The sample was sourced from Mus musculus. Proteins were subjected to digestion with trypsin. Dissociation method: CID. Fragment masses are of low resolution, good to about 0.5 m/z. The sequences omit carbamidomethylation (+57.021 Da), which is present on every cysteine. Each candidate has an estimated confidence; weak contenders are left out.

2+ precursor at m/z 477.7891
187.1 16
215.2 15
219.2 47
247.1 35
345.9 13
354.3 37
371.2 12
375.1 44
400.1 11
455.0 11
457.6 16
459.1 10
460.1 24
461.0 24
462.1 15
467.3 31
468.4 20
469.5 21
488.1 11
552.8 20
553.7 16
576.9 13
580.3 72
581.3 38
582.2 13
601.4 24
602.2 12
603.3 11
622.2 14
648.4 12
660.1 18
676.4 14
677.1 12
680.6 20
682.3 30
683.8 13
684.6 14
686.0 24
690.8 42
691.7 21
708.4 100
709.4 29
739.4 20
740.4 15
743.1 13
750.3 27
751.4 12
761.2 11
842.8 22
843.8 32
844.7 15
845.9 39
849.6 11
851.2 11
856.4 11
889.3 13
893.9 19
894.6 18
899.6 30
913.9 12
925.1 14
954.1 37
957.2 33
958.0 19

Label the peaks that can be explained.
354.3 y3 +NSK[Label:13C(6)] | 467.3 y4 +L | 580.3 y5 +I | 708.4 y6 +Q | 247.1 b2 +VF | 375.1 b3 +Q | 601.4 b5 +IL | 219.2 a2 | 709.4 y6 13C

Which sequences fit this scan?
VFQILNSK[Label:13C(6)]
Conf.: highly likely, 95%